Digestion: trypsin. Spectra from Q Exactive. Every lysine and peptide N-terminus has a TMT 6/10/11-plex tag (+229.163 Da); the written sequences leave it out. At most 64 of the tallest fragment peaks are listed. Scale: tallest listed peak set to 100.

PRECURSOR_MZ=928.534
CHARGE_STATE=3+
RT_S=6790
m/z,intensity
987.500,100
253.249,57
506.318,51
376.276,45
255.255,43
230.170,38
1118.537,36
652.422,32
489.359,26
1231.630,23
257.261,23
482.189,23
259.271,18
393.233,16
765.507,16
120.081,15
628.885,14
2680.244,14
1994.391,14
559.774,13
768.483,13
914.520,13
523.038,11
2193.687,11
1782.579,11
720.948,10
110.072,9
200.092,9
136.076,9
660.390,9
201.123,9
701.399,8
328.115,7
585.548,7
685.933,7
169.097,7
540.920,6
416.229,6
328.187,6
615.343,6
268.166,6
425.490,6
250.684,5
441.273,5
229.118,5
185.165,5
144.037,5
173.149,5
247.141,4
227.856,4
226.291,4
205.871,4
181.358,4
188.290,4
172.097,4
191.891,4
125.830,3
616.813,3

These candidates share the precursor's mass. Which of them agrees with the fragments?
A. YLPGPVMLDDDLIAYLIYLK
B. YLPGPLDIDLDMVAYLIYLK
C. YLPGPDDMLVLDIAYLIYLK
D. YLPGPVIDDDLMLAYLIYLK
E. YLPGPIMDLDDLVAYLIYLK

Select C (YLPGPDDMLVLDIAYLIYLK). How many b and y ions match? 7 for A, 7 for B, 10 for C, 7 for D and 7 for E.

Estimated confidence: 99%
Peak annotations:
y1 +K: 376.276
y2 +L: 489.359
y3 +Y: 652.422
y4 +I: 765.507
b1 +Y: 393.233
b2 +L: 506.318
b4 +PG: 660.390
b7 +PDD: 987.500
b8 +M: 1118.537
b9 +L: 1231.630
internal-LD-CO: 201.123
internal-LD: 229.118
internal-LPG: 268.166
internal-PDD: 328.115
internal-VLD: 328.187
internal-LVLD: 441.273
internal-PGPDD: 482.189
Imm-Y: 136.076
intact tag: 230.170